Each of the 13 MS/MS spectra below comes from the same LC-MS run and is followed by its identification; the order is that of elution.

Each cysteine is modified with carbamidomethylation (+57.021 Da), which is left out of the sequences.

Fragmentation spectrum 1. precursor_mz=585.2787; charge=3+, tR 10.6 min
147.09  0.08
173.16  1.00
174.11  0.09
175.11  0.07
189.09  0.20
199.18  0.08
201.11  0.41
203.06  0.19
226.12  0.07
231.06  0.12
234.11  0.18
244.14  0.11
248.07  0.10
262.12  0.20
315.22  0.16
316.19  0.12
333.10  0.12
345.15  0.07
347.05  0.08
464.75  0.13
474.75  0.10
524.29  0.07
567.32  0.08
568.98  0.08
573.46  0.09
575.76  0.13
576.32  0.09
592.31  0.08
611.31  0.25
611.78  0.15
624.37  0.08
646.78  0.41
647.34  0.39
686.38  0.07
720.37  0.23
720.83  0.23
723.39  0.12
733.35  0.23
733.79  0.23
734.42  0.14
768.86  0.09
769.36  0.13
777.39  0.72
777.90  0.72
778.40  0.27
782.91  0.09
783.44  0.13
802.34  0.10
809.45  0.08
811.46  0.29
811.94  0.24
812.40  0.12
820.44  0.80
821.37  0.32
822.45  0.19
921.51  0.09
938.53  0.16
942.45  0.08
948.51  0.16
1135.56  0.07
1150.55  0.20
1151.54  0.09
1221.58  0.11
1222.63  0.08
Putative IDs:
1) TVNFAASDKPMSNSER: confident
Mods: none
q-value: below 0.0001
Source protein: Phosphate ABC transporter, periplasmic phosphate-binding protein (Nmar_0479, A9A189)
Species: Nitrosopumilus maritimus
Precursor neutral mass: 1752.814 Da
Stretches of unproven order: T1-V2, S7-D8, S12-R16
Peak assignments: a2 173.16; b2 201.11; b3 315.22; y8(2+) 474.75; y10(2+) 575.76; y5 592.31; y11(2+) 611.31; y12(2+) 646.78; y13(2+) 720.83; y6 723.39; y14(2+) 777.39; y7 820.44; y7+i 821.37; y8 948.51; y10 1150.55; y10+i 1151.54; y11 1221.58; y11+i 1222.63

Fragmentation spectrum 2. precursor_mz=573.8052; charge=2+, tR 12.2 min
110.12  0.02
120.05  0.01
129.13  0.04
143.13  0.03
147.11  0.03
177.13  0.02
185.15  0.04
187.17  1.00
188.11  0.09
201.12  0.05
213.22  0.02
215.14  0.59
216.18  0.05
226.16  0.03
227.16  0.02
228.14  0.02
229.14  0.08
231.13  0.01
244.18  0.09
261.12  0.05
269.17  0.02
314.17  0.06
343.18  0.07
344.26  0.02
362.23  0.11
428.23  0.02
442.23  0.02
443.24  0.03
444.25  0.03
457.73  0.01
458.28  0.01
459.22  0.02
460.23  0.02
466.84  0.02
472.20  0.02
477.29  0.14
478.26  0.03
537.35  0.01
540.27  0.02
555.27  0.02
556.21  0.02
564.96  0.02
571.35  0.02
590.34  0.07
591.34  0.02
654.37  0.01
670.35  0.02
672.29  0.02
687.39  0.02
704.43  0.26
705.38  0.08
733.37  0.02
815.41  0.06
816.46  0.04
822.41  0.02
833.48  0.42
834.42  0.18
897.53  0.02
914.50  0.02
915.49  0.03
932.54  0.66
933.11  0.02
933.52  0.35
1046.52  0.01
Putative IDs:
1) TLVENIDTNK: confident
Mods: none
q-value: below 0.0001
Source protein: Phosphoglycerate mutase (Nmar_0537, A9A220)
Species: Nitrosopumilus maritimus
Precursor neutral mass: 1145.596 Da
Stretches of unproven order: T1-L2
Peak assignments: y1-18 129.13; y1 147.11; a2 187.17; b2 215.14; y2-17 244.18; y2 261.12; b3 314.17; y3 362.23; b4 443.24; y4 477.29; y4+i 478.26; y5 590.34; y5+i 591.34; b6 670.35; y6-17 687.39; y6 704.43; y6+i 705.38; y7-18 815.41; y7 833.48; y7+i 834.42; y8-17 915.49; y8 932.54

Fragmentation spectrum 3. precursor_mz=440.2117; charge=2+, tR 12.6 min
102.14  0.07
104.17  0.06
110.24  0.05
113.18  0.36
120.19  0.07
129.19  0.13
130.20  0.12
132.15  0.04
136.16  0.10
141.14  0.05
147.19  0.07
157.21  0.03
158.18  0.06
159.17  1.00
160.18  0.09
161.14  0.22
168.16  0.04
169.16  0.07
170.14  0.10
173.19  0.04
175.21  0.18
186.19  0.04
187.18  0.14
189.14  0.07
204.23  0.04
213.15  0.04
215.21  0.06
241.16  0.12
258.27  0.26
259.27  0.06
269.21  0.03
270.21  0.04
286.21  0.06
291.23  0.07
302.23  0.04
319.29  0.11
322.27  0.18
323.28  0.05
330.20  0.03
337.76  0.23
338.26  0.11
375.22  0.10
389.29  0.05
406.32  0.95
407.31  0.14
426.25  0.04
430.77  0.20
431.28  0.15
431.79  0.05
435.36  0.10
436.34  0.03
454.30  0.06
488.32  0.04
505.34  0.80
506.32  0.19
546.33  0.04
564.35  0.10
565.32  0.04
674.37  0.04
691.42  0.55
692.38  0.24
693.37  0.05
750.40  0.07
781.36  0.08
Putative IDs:
1) GMWVSSGR: confident
Mods: none
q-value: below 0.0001
Source protein: Uncharacterized protein (Nmar_0195, A9A1X0)
Species: Nitrosopumilus maritimus
Precursor neutral mass: 878.409 Da
Stretches of unproven order: G1-M2, S6-G7
Peak assignments: imm(M) 104.17; y1-18 157.21; y1-17 158.18; imm(W) 159.17; a2 161.14; y1 175.21; b2 189.14; y2-17 215.21; y3-17 302.23; y3 319.29; b3 375.22; y4-17 389.29; y4 406.32; y4+i 407.31; precursor-18(2+) 431.28; y5-17 488.32; y5 505.34; y5+i 506.32; y6-17 674.37; y6 691.42; y6+i 692.38

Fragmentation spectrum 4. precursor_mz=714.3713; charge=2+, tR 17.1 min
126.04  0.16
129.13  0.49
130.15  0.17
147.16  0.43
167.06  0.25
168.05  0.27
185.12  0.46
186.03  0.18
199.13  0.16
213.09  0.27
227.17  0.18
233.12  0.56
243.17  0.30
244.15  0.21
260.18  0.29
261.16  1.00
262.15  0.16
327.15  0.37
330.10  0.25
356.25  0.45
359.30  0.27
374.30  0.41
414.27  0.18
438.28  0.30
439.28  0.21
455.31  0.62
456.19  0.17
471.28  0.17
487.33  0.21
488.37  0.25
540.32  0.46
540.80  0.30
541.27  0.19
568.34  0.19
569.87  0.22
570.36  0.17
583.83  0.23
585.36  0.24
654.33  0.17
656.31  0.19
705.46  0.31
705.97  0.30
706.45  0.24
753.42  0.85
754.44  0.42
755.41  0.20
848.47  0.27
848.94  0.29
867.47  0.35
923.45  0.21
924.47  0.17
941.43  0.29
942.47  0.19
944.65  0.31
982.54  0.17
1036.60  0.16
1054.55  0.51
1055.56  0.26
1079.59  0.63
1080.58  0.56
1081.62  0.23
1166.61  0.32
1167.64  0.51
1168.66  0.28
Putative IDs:
1) CEGHGLTSVIINK: confident
Mods: only the fixed ones
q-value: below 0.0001
Source protein: 2-amino-3,7-dideoxy-D-threo-hept-6-ulosonate synthase (aroA', A9A236)
Species: Nitrosopumilus maritimus
Precursor neutral mass: 1426.728 Da
Stretches of unproven order: C1-E2, G3-H4, T7-V9
Peak assignments: y1-18 129.13; y1 147.16; y2-18 243.17; y2 261.16; y3-18 356.25; y3 374.30; b9(2+) 471.28; y4 487.33; b5 541.27; y5-18 568.34; y11(2+) 569.87; b6 654.33; precursor-18(2+) 705.46; b9-18 923.45; b9 941.43; b9+i 942.47; y9 944.65; b10-18 1036.60; b10 1054.55; b10+i 1055.56; b11 1167.64; b11+i 1168.66

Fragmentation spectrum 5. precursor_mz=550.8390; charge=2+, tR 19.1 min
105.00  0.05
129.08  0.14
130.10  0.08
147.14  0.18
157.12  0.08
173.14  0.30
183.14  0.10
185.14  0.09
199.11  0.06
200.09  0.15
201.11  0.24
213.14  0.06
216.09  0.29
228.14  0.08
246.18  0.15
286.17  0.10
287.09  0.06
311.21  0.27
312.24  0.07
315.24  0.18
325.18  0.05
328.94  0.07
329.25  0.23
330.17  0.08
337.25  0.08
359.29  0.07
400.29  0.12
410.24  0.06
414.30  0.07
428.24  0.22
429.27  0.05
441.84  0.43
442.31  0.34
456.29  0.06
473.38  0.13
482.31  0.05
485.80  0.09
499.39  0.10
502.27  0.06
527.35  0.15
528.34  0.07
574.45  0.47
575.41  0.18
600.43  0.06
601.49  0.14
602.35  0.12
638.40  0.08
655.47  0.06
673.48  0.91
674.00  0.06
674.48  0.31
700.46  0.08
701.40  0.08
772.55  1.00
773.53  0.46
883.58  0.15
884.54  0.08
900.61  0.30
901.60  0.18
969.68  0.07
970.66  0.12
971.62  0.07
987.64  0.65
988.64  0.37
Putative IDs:
1) ISQVVTNIVK: confident
Mods: none
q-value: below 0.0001
Source protein: Histidine kinase (Nmar_0920, A9A2A5)
Species: Nitrosopumilus maritimus
Precursor neutral mass: 1099.663 Da
Stretches of unproven order: none
Peak assignments: y1-18 129.08; y1 147.14; a2 173.14; b2-18 183.14; b2 201.11; y2-18 228.14; y2 246.18; b3-18 311.21; b3 329.25; y6(2+) 337.25; y3 359.29; a4 400.29; b4-18 410.24; b4 428.24; b4+i 429.27; y8-18(2+) 441.84; y4-17 456.29; y4 473.38; a5 499.39; b5 527.35; y5 574.45; y5+i 575.41; a6 600.43; y6-18 655.47; y6 673.48; y7 772.55; y7+i 773.53; y8-17 883.58; y8-17+i 884.54; y8 900.61; y8+i 901.60; y9-18 969.68; y9-17 970.66; y9-17+i 971.62; y9 987.64; y9+i 988.64

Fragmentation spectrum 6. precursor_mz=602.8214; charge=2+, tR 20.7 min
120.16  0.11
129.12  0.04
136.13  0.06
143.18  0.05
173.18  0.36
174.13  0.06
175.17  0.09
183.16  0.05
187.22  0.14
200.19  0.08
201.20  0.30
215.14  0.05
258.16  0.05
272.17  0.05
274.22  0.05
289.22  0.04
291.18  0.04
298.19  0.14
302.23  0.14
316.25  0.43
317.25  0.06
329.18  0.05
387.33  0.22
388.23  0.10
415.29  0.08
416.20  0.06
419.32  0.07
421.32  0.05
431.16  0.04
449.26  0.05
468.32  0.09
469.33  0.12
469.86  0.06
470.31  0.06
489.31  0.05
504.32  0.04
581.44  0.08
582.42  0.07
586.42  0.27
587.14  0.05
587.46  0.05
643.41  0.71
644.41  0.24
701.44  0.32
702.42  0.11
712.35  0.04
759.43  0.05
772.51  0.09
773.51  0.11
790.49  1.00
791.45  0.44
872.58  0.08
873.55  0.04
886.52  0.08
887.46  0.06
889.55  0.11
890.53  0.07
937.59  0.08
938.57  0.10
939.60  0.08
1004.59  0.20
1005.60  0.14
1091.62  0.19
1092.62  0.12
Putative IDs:
1) ISDVFGPTVNR: confident
Mods: none
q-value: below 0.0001
Source protein: histidine kinase (Nmar_1766, A9A3W2)
Species: Nitrosopumilus maritimus
Precursor neutral mass: 1203.628 Da
Stretches of unproven order: T8-V9
Peak assignments: imm(F) 120.16; a2 173.18; y1 175.17; b2-18 183.16; b2 201.20; y2-17 272.17; y2 289.22; b3-18 298.19; b3 316.25; a4 387.33; b4 415.29; y4 489.31; y5 586.42; y6 643.41; y6+i 644.41; y7-18 772.51; y7-17 773.51; y7 790.49; y7+i 791.45; y8-17 872.58; y8-17+i 873.55; y8 889.55; y8+i 890.53; y9 1004.59; y9+i 1005.60; y10 1091.62; y10+i 1092.62

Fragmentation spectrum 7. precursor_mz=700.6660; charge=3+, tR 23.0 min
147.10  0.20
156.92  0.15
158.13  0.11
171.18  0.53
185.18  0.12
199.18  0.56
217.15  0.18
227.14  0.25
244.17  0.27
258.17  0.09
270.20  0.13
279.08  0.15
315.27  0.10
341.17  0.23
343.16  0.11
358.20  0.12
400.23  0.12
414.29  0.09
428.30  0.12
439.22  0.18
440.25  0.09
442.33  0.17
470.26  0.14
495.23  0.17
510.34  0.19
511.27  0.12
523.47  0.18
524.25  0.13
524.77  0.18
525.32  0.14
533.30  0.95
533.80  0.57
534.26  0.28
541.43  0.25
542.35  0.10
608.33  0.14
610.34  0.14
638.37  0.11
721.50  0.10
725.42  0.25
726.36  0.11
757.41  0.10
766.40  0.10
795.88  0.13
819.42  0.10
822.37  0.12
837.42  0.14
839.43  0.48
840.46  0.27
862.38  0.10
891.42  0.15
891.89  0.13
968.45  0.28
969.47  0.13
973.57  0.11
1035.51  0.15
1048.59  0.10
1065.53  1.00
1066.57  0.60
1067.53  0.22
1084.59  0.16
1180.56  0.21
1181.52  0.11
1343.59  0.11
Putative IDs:
1) VVATGLSEYDPENSQAYEK: confident
Mods: none
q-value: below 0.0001
Source protein: Periplasmic solute binding protein (Nmar_0328, A9A440)
Species: Nitrosopumilus maritimus
Precursor neutral mass: 2098.976 Da
Stretches of unproven order: T4-G5, S7-E8, Y17-E18
Peak assignments: y1 147.10; a2 171.18; b2 199.18; y2-18 258.17; b3 270.20; b5 428.30; y3 439.22; y4 510.34; y9(2+) 533.30; b6 541.43; b6+i 542.35; b7-18 610.34; y5 638.37; y6 725.42; y6+i 726.36; b8 757.41; b15(2+) 795.88; y7-17 or b16-18(2+) 822.37; y7 839.43; y7+i 840.46; y8 968.45; y8+i 969.47; b10 1035.51; y9 1065.53; y9+i 1066.57; y10 1180.56; y10+i 1181.52; y11 1343.59

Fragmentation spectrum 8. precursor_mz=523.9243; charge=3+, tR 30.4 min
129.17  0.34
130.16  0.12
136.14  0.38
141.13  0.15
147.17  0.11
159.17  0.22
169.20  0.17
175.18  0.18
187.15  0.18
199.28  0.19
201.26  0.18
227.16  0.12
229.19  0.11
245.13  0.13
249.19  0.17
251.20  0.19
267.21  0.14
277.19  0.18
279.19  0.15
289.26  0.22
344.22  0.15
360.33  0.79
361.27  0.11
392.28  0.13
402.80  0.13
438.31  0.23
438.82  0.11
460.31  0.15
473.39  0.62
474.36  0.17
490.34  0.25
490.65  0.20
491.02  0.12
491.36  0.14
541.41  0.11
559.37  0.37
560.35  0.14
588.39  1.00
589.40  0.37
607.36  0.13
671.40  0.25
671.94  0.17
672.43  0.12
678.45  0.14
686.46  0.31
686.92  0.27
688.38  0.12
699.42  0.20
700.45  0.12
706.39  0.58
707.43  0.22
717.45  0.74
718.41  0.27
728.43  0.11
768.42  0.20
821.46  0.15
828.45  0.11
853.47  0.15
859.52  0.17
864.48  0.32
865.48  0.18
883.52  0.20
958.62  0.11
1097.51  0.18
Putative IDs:
1) SKDEVFFEDLANR: confident
Mods: none
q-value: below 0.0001
Source protein: Oxidoreductase FAD/NAD(P)-binding domain protein (Nmar_1389, A9A3M3)
Species: Nitrosopumilus maritimus
Precursor neutral mass: 1568.751 Da
Stretches of unproven order: S1-E4
Peak assignments: y1 175.18; y2 289.26; y3 360.33; y3+i 361.27; b4 460.31; y4 473.39; y4+i 474.36; b5 559.37; b5+i 560.35; y5 588.39; y5+i 589.40; b6-18 688.38; b6 706.39; b6+i 707.43; y6 717.45; y6+i 718.41; b7 853.47; y7 864.48; y7+i 865.48; b9 1097.51

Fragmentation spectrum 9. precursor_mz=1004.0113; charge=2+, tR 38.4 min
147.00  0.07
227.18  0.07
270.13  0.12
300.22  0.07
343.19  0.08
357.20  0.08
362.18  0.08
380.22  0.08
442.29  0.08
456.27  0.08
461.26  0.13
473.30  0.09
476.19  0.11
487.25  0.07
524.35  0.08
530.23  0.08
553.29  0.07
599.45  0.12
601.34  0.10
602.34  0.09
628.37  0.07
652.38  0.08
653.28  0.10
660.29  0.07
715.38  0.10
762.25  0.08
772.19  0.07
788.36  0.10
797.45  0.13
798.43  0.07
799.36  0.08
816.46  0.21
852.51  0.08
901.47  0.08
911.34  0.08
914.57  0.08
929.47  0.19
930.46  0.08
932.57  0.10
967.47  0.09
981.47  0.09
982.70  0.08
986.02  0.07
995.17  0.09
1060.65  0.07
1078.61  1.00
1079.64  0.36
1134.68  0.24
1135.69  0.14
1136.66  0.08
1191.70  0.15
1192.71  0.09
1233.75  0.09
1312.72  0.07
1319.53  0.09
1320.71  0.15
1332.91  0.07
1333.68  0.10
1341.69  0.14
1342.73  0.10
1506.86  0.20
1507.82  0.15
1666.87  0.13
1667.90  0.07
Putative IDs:
1) LGVACGEEIPESIQTYIK: confident
Mods: only the fixed ones
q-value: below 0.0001
Source protein: SAM-dependent methyltransferase (Nmar_0306, A9A418)
Species: Nitrosopumilus maritimus
Precursor neutral mass: 2006.008 Da
Stretches of unproven order: L1-V3, G6-E7, S12-I13, T15-I17
Peak assignments: y1 147.00; b3 270.13; a5 473.30; y4 524.35; a6 530.23; y5 652.38; a8 788.36; b8-17 799.36; b8 816.46; y7 852.51; a9 901.47; b9 929.47; b9+i 930.46; y8 981.47; precursor-18(2+) 995.17; y9-18 1060.65; y9 1078.61; y9+i 1079.64; y10 1191.70; y10+i 1192.71; y11 1320.71; y13 1506.86; y13+i 1507.82; y14 1666.87; y14+i 1667.90

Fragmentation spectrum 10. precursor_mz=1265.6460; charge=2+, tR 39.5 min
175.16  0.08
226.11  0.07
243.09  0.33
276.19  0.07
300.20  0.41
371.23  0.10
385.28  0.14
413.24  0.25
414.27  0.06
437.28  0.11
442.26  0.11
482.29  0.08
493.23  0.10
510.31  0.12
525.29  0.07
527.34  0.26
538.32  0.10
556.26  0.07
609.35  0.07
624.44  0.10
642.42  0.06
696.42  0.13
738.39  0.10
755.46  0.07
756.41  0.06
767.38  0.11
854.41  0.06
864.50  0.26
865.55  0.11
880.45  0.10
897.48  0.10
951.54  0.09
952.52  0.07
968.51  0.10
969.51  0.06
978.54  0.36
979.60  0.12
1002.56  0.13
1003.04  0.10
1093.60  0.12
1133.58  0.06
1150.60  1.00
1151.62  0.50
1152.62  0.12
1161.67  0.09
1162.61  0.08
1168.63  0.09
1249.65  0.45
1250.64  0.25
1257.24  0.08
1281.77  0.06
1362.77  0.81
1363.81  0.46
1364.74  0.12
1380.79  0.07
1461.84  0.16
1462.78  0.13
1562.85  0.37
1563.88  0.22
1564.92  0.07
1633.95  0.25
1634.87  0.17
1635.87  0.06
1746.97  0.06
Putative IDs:
1) NQGINPCLATVLVGDNPASATYVR: confident
Mods: only the fixed ones
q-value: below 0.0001
Source protein: Bifunctional protein FolD (folD, A9A4N5)
Species: Nitrosopumilus maritimus
Precursor neutral mass: 2529.277 Da
Stretches of unproven order: N1-Q2, C7-L8, P17-A18, Y22-V23
Peak assignments: y1 175.16; b2-17 226.11; b2 243.09; b3 300.20; a4 385.28; b4 413.24; b4+i 414.27; y3 437.28; b5-17 510.31; b5 527.34; y4 538.32; y5 609.35; b6 624.44; y6 696.42; b7-17 or y7 767.38; y8 864.50; y8+i 865.55; b8-17 880.45; b8 897.48; b9-17 951.54; b9-17+i 952.52; b9 968.51; b9+i 969.51; y9 978.54; y9+i 979.60; y19(2+) 1002.56; y10 1093.60; y11-17 1133.58; y11 1150.60; y11+i 1151.62; b11 1168.63; y12 1249.65; y12+i 1250.64; b12 1281.77; y13 1362.77; y13+i 1363.81; b13 1380.79; y14 1461.84; y14+i 1462.78; y15 1562.85; y15+i 1563.88; y16 1633.95; y16+i 1634.87

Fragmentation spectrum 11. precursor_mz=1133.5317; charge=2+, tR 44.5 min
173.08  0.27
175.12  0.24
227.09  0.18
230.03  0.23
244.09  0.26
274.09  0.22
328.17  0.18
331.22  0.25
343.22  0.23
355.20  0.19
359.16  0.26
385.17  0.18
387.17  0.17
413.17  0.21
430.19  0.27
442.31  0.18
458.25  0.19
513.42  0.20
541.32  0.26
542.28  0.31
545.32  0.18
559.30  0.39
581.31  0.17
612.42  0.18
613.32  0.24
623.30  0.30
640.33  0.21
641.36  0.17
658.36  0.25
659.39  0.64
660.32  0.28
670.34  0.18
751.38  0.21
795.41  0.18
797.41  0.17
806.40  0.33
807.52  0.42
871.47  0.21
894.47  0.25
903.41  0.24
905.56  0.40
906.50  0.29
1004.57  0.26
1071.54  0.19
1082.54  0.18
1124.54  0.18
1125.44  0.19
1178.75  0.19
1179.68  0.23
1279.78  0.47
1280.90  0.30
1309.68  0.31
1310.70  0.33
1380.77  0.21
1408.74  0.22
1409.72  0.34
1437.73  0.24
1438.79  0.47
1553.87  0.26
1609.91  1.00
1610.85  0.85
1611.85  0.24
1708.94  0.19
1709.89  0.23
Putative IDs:
1) ENVVDDWVSVDNDEAFSVVK: fairly confident
Mods: none
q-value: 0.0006
Source protein: Pyridoxal-5'-phosphate-dependent protein beta subunit (Nmar_0670, A9A477)
Species: Nitrosopumilus maritimus
Precursor neutral mass: 2265.049 Da
Stretches of unproven order: E1-N2, D6-W7, S9-N12, D13-K20
Peak assignments: b2-17 227.09; b2 244.09; y3-17 328.17; b3 343.22; b4 442.31; y8 894.47; precursor-18(2+) 1124.54; y12 1309.68; y13 1408.74; y15 1709.89

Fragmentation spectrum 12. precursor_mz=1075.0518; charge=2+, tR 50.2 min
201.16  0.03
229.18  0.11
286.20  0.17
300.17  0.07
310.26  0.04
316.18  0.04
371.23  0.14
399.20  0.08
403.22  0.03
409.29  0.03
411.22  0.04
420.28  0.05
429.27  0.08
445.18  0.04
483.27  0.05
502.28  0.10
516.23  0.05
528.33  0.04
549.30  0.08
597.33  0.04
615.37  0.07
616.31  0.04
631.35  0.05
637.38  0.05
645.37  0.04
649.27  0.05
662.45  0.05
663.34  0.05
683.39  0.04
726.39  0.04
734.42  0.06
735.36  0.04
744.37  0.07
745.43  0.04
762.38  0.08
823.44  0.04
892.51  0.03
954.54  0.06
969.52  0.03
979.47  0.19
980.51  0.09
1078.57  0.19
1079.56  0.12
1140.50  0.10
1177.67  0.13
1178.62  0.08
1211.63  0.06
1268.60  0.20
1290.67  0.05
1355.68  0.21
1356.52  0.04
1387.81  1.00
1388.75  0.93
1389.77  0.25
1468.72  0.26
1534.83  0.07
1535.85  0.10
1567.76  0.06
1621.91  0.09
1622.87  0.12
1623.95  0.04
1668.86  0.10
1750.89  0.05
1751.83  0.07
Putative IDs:
1) VEGIESFPIVVSDDIESVSK: confident
Mods: none
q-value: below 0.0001
Source protein: Large ribosomal subunit protein uL4 (rpl4, A9A5J3)
Species: Nitrosopumilus maritimus
Precursor neutral mass: 2148.089 Da
Stretches of unproven order: V1-E2, S17-K20
Peak assignments: a2 201.16; b2 229.18; b3 286.20; y3-17 316.18; a4 371.23; b4 399.20; y4-17 403.22; y4 420.28; b5 528.33; y5 549.30; b6-18 597.33; b6 615.37; y6-17 645.37; y6 662.45; a7 734.42; b7-18 744.37; b7 762.38; y8 892.51; b9-18 954.54; y9 979.47; y9+i 980.51; y10 1078.57; y10+i 1079.56; y11 1177.67; y11+i 1178.62; y12 1290.67; b13-17 1355.68; b13-17+i 1356.52; y13 1387.81; y13+i 1388.75; y14 1534.83; y15 1621.91; y16 1750.89; y16+i 1751.83

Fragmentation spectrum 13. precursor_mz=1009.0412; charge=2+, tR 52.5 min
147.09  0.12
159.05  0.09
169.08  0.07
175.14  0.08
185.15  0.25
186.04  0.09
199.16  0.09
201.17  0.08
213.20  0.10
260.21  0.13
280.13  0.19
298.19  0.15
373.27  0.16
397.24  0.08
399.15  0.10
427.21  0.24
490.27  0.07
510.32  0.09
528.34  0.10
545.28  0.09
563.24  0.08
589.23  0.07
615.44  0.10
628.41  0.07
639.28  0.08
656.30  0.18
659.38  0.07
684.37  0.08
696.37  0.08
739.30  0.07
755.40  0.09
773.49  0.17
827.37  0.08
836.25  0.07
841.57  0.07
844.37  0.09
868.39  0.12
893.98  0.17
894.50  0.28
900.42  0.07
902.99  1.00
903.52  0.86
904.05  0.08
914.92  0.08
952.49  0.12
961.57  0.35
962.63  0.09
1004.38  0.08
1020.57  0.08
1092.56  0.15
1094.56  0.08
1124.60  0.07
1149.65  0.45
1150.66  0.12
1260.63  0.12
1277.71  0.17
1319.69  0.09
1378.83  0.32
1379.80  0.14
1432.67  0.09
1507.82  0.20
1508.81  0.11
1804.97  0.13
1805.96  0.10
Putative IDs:
1) IVPSLETQGMGMSAEILLK: confident
Mods: none
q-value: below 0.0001
Source protein: Glycosyl transferase family 2 (Nmar_0165, A9A1U0)
Species: Nitrosopumilus maritimus
Precursor neutral mass: 2016.068 Da
Stretches of unproven order: P3-S4, G11-M12, S13-A14, E15-I16
Peak assignments: y1 147.09; a2 185.15; b2 213.20; y2 260.21; y3 373.27; b4 397.24; b5 510.32; y5 615.44; y7-18 755.40; y7 773.49; b8 868.39; y17-18(2+) 893.98; y17(2+) 902.99; y18(2+) 952.49; y9 961.57; y9+i 962.63; y10 1092.56; y11 1149.65; y11+i 1150.66; y12-17 1260.63; y12 1277.71; y13 1378.83; y13+i 1379.80; y14 1507.82; y14+i 1508.81; y17 1804.97; y17+i 1805.96

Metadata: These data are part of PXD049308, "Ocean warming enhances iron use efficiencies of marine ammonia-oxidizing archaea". This sample is of Nitrosopumilus maritimus SCM1 origin. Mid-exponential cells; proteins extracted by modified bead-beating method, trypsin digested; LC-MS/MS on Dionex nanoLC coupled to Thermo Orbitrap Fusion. Sample conditions: strain: SCM1; material: whole cells; medium: trace metal clean medium with 1 mM ammonia. The enzyme used for digestion was trypsin. Data acquired on Orbitrap Fusion. Fragment tolerance: 0.5 m/z.